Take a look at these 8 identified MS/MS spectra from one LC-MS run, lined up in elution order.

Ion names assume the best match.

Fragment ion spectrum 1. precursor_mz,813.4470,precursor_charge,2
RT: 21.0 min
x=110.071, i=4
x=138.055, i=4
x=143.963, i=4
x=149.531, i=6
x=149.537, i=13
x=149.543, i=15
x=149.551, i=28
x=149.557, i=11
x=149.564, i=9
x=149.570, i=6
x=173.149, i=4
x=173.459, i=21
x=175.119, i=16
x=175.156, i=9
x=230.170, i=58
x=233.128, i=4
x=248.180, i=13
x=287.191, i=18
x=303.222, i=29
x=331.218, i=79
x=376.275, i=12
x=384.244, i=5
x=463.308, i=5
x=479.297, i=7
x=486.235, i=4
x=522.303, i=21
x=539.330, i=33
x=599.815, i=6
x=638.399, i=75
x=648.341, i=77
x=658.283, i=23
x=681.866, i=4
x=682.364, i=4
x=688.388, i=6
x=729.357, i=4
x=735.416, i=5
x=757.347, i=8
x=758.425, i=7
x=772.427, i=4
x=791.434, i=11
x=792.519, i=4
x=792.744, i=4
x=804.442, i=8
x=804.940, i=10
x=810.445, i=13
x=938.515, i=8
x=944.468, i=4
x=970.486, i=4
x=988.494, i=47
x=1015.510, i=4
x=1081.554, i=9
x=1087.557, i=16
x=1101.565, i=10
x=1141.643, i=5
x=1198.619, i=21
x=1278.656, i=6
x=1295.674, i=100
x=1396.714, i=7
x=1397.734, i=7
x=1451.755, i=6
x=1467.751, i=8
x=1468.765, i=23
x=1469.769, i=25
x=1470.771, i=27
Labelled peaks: {"y1": 175.119, "y5": 539.330, "y6": 638.399, "y8": 810.445, "y10": 1101.565, "y11": 1198.619, "y11^2+": 599.815, "y12": 1295.674, "y12^2+": 648.341, "b1": 331.218, "b4": 688.388, "b7": 988.494, "b8": 1087.557, "y5-17": 522.303, "y7-18": 735.416, "y12-17": 1278.656, "b7-18": 970.486, "a1": 303.222, "precursor-18^2+": 804.442, "precursor-17^2+": 804.940, "internal-PPYQ": 486.235, "internal-PPYQGD": 658.283, "intact tag": 230.170}
Candidate peptides:
#1 (tmt)-TPPYQGDVPPGIR - 99%
Modifications: a TMT 6/10/11-plex tag on the N-terminus; Backbone bonds with an ion: 8 of 12; Order not shown by the fragments: G6-D7, P9-I12

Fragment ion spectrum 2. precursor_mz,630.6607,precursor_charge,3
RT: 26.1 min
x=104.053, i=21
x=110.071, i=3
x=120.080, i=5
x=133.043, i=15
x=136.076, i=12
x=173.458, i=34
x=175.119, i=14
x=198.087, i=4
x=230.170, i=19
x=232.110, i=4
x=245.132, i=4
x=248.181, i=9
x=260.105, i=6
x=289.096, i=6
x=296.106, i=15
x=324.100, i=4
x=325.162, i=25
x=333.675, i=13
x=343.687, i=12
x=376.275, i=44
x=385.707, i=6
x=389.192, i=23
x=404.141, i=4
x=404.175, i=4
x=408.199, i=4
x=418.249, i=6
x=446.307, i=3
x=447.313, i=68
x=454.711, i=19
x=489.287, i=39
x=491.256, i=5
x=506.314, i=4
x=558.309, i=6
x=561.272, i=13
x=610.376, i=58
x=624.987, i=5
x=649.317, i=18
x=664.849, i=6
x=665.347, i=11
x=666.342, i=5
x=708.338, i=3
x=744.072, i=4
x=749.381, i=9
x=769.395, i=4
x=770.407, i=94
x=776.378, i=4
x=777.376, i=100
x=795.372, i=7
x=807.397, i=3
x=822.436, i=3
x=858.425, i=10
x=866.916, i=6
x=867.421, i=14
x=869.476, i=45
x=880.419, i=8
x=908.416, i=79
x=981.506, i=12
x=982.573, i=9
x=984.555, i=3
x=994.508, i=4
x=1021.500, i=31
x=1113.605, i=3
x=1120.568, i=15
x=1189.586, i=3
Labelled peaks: {"y1": 376.275, "y2": 447.313, "y3": 610.376, "y4": 770.407, "y4^2+": 385.707, "y5": 869.476, "y7": 1113.605, "b2": 418.249, "b3": 489.287, "b4": 649.317, "b5": 777.376, "b6": 908.416, "b7": 1021.500, "b8": 1120.568, "a5": 749.381, "a6": 880.419, "precursor-17^3+": 624.987, "internal-QM-28": 232.110, "internal-ML": 245.132, "internal-QM": 260.105, "internal-C(cam)Q": 289.096, "internal-C(cam)Y-28": 296.106, "internal-C(cam)Y": 324.100, "imm M": 104.053, "imm C(cam)": 133.043, "imm Y": 136.076, "intact tag": 230.170}
Candidate peptides:
#1 (tmt)-STAC(cam)QMLVC(cam)YAK(tmt) - 99%
Modifications: a TMT 6/10/11-plex tag on the N-terminus, carbamidomethylation on C4, carbamidomethylation on C9 and a TMT 6/10/11-plex tag on K12; Backbone bonds with an ion: 10 of 11; Order not shown by the fragments: S1-T2

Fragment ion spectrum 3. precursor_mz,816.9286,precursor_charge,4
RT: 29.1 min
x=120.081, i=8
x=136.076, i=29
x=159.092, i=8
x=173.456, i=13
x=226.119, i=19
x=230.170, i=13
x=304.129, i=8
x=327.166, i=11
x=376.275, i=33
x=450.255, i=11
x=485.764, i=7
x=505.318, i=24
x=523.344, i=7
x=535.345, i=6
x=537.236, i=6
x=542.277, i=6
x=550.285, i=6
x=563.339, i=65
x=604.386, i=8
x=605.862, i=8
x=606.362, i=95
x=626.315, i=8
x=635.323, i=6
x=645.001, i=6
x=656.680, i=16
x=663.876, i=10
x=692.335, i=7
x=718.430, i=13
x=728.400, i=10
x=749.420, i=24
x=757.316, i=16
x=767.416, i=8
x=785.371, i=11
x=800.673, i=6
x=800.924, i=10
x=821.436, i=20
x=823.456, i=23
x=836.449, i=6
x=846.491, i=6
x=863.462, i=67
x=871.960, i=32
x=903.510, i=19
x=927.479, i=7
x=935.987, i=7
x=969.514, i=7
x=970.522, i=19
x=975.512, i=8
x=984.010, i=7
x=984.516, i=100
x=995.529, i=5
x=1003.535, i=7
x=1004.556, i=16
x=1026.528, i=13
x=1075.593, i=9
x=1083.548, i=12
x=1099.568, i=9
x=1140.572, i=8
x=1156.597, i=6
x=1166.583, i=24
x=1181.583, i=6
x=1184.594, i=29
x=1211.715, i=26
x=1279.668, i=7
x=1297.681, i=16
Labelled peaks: {"y1": 376.275, "y6": 1211.715, "y6^2+": 606.362, "y7^2+": 663.876, "y8^2+": 728.400, "y9^2+": 821.436, "y10^2+": 871.960, "y11^2+": 935.987, "y12^2+": 984.516, "y12^3+": 656.680, "b2": 450.255, "b3": 563.339, "b4": 749.420, "b5": 863.462, "b6": 1026.528, "b7": 1083.548, "b8": 1184.594, "b9": 1297.681, "y11-17^2+": 927.479, "y12-18^2+": 975.512, "b8-18": 1166.583, "b9-18": 1279.668, "a3": 535.345, "a8": 1156.597, "internal-PQ": 226.119, "internal-PQT": 327.166, "internal-PQTWED": 757.316, "internal-PHEK(tmt)D": 836.449, "imm Y": 136.076, "imm W": 159.092, "intact tag": 230.170}
Candidate peptides:
#1 (tmt)-GYIWNYGTLPQTWEDPHEK(tmt)DK(tmt) - 99%
Modifications: a TMT 6/10/11-plex tag on the N-terminus, a TMT 6/10/11-plex tag on K19 and a TMT 6/10/11-plex tag on K21; Backbone bonds with an ion: 15 of 20; Order not shown by the fragments: G1-Y2, P16-D20

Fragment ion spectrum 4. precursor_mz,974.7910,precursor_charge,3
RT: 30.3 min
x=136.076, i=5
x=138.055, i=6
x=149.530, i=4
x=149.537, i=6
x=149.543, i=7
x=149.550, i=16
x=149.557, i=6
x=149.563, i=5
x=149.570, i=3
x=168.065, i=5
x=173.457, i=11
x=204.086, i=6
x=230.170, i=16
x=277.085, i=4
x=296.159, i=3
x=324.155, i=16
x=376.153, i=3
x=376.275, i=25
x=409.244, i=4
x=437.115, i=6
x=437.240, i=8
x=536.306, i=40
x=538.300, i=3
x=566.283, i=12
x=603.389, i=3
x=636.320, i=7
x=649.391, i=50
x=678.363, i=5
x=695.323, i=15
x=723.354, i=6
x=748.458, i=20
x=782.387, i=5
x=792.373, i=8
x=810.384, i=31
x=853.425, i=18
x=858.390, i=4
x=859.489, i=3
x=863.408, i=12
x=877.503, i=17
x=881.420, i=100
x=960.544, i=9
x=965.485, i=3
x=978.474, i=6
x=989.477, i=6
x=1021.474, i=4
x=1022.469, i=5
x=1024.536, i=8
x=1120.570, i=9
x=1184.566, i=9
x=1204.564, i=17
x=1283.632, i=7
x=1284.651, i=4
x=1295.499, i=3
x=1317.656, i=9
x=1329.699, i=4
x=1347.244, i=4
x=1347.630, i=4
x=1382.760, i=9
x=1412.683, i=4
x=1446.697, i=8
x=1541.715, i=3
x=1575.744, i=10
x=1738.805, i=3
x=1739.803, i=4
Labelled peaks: {"y1": 376.275, "y2": 536.306, "y3": 649.391, "y4": 748.458, "y5": 877.503, "y6": 1024.536, "y7": 1184.566, "y8": 1347.630, "y14^2+": 1021.474, "b4": 636.320, "b5": 723.354, "b6": 810.384, "b7": 881.420, "b8": 978.474, "b10": 1204.564, "b11": 1317.656, "b12": 1446.697, "b13": 1575.744, "b14": 1738.805, "y5-18": 859.489, "y6-64": 960.544, "y7-64": 1120.570, "y8-64": 1283.632, "y9-64": 1412.683, "y10-64": 1541.715, "y14-64^2+": 989.477, "b6-18": 792.373, "b7-18": 863.408, "a6": 782.387, "a7": 853.425, "internal-M(ox)E": 277.085, "internal-PPE": 324.155, "internal-M(ox)EV": 376.153, "internal-C(cam)M(ox)E": 437.115, "internal-PPEI": 437.240, "internal-PPEIE": 566.283, "internal-PPEIEE": 695.323, "imm Y": 136.076, "intact tag": 230.170, "b14 isotope": 1739.803}
Candidate peptides:
#1 (tmt)-GYGESSAPPEIEEYC(cam)M(ox)EVLC(cam)K(tmt) - 99%
Modifications: a TMT 6/10/11-plex tag on the N-terminus, carbamidomethylation on C15, oxidation on M16, carbamidomethylation on C20 and a TMT 6/10/11-plex tag on K21; Backbone bonds with an ion: 16 of 20; Order not shown by the fragments: G1-E4, P9-E10

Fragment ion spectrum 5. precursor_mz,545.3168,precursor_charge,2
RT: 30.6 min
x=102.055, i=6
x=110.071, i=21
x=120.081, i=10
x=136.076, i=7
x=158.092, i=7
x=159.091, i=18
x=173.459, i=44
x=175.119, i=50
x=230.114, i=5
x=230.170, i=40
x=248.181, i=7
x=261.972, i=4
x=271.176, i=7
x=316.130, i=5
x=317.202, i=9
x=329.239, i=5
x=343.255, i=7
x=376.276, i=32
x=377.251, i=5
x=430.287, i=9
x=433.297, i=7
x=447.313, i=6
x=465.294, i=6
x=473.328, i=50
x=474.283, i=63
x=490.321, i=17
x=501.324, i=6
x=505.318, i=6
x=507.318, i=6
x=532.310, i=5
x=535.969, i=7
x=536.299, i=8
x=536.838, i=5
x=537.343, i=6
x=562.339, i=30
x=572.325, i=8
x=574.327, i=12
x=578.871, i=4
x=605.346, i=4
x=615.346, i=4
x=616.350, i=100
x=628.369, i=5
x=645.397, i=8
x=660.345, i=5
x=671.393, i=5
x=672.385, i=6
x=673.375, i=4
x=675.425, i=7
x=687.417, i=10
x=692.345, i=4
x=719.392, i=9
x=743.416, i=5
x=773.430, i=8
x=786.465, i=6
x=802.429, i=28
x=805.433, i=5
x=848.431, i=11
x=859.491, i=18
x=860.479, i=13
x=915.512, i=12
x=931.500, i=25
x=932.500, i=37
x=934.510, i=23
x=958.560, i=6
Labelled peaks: {"y1": 175.119, "y3": 474.283, "y5": 660.345, "y6": 773.430, "b1": 317.202, "b2": 430.287, "b3": 501.324, "b4": 616.350, "b5": 802.429, "b6": 915.512, "y1-17": 158.092, "y2-17": 271.176, "a3": 473.328, "imm W": 159.091, "intact tag": 230.170}
Candidate peptides:
#1 (tmt)-SIADWLR - 99%
Modifications: a TMT 6/10/11-plex tag on the N-terminus; Backbone bonds with an ion: 6 of 6; Order not shown by the fragments: none

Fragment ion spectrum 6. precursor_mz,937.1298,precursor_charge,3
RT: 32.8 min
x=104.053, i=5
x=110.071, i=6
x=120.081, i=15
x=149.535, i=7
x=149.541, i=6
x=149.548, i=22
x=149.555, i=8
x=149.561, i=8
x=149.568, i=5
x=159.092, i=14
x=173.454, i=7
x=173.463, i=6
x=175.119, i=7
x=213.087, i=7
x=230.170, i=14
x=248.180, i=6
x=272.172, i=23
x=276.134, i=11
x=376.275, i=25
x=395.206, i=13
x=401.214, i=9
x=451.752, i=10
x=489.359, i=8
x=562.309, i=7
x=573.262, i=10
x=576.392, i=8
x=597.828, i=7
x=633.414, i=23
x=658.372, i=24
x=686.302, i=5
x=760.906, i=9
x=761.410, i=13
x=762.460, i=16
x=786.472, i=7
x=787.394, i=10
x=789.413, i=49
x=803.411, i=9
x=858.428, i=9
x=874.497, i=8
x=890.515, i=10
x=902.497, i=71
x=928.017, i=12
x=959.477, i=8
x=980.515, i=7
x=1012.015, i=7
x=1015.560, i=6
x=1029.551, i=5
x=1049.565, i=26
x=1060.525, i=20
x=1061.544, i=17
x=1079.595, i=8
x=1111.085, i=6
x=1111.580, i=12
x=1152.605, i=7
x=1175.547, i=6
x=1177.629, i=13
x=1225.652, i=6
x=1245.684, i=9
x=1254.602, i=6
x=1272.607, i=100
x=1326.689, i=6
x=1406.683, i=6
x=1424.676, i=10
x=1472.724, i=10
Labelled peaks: {"y1": 175.119, "y2": 272.172, "y3": 401.214, "y5": 573.262, "y7": 787.394, "y8": 858.428, "y9": 959.477, "y10": 1060.525, "y11": 1175.547, "y12": 1272.607, "y14": 1472.724, "b5": 658.372, "b6": 789.413, "b7": 902.497, "b8": 1049.565, "b9": 1177.629, "b11": 1424.676, "y12-18": 1254.602, "b11-18": 1406.683, "a7": 874.497, "internal-PD": 213.087, "internal-FQ": 276.134, "imm M": 104.053, "imm F": 120.081, "intact tag": 230.170}
Candidate peptides:
#1 (tmt)-GGLSNMLFQC(cam)SLPDTTATLGDEPR - 99%
Modifications: a TMT 6/10/11-plex tag on the N-terminus and carbamidomethylation on C10; Backbone bonds with an ion: 17 of 23; Order not shown by the fragments: G1-N5, T18-L19, G20-D21

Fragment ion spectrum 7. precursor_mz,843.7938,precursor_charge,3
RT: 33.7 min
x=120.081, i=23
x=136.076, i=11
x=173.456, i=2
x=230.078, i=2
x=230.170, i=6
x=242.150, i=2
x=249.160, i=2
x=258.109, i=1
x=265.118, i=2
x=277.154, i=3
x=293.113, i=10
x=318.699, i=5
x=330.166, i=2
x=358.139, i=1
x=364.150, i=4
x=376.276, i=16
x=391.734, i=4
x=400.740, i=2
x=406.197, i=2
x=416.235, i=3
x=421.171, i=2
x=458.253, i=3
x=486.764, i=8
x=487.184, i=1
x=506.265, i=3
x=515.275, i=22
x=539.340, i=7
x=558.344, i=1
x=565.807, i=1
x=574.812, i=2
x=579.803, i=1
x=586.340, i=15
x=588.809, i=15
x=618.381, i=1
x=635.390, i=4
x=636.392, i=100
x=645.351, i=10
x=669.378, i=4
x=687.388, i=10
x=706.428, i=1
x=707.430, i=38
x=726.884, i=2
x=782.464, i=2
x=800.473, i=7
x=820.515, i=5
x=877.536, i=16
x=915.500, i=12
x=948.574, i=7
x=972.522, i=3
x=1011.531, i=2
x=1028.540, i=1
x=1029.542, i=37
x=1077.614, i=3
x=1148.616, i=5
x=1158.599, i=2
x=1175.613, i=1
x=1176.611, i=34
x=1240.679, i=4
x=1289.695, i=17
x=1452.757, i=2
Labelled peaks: {"y1": 376.276, "y2": 539.340, "y3": 636.392, "y3^2+": 318.699, "y4": 707.430, "y5": 820.515, "y6": 877.536, "y7": 948.574, "y8": 1077.614, "y9": 1240.679, "b2": 416.235, "b4": 586.340, "b5": 687.388, "b6": 800.473, "b7": 915.500, "b8": 972.522, "b9": 1029.542, "b10": 1176.611, "b11": 1289.695, "b12": 1452.757, "y3-18": 618.381, "b5-18": 669.378, "b6-18": 782.464, "b9-18": 1011.531, "b10-18": 1158.599, "a4": 558.344, "a10": 1148.616, "internal-DGG": 230.078, "internal-AGL": 242.150, "internal-IY-28": 249.160, "internal-EAG": 258.109, "internal-YE-28": 265.118, "internal-IY": 277.154, "internal-YE": 293.113, "internal-TLD": 330.166, "internal-YEA": 364.150, "internal-IYE": 406.197, "internal-YEAG": 421.171, "imm F": 120.081, "imm Y": 136.076, "intact tag": 230.170}
Candidate peptides:
#1 (tmt)-ADAVTLDGGFIYEAGLAPYK(tmt) - 99%
Modifications: a TMT 6/10/11-plex tag on the N-terminus and a TMT 6/10/11-plex tag on K20; Backbone bonds with an ion: 17 of 19; Order not shown by the fragments: A1-D2, A3-V4

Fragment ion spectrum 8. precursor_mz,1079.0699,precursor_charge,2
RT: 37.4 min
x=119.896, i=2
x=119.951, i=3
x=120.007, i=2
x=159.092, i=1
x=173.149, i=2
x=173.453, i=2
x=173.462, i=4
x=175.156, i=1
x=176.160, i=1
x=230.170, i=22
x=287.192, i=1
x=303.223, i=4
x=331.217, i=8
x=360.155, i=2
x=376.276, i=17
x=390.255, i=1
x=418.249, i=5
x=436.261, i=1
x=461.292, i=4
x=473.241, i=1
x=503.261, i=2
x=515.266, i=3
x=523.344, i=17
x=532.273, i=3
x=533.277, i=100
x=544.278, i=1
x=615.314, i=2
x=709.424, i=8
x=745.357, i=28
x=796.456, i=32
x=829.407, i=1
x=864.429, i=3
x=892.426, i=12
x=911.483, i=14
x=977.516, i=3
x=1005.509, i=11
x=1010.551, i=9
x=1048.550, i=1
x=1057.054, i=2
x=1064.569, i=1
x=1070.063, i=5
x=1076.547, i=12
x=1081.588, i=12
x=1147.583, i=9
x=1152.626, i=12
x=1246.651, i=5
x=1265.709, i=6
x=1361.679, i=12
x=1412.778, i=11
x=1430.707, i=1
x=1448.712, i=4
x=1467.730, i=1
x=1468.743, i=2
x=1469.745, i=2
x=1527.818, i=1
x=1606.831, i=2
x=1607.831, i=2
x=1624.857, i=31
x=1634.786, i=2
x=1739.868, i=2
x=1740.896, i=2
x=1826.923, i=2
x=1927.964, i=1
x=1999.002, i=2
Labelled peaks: {"y1": 376.276, "y2": 523.344, "y3": 709.424, "y4": 796.456, "y5": 911.483, "y6": 1010.551, "y7": 1081.588, "y8": 1152.626, "y9": 1265.709, "y10": 1412.778, "y11": 1527.818, "y12": 1624.857, "y14": 1826.923, "b1": 331.217, "b2": 418.249, "b3": 533.277, "b5": 745.357, "b6": 892.426, "b7": 1005.509, "b8": 1076.547, "b9": 1147.583, "b10": 1246.651, "b11": 1361.679, "b12": 1448.712, "b13": 1634.786, "y7-17": 1064.569, "y12-17": 1607.831, "b3-18": 515.266, "b12-18": 1430.707, "a1": 303.223, "a2": 390.255, "a6": 864.429, "a7": 977.516, "a8": 1048.550, "precursor-18^2+": 1070.063, "internal-PDF": 360.155, "internal-PDFL": 473.241, "internal-PDFLA": 544.278, "internal-PDFLAA": 615.314, "imm W": 159.092, "intact tag": 230.170}
Candidate peptides:
#1 (tmt)-TSDPDFLAAVDSWFK(tmt) - 99%
Modifications: a TMT 6/10/11-plex tag on the N-terminus and a TMT 6/10/11-plex tag on K15; Backbone bonds with an ion: 14 of 14; Order not shown by the fragments: none

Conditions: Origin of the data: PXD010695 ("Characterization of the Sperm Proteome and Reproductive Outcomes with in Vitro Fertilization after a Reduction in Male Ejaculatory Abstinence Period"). Sample: Homo sapiens. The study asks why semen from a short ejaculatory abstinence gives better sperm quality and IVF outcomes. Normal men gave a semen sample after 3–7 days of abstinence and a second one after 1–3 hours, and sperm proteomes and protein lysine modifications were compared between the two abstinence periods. Sperm proteins digested with trypsin; label-free LC-MS/MS proteomics and analysis of lysine modifications (trimethyl, butyryl, propionyl, malonyl). Sample conditions: material: sperm from semen; clinical group: normal. Proteins were subjected to digestion with trypsin. How were the spectra acquired? On Orbitrap Fusion, using HCD.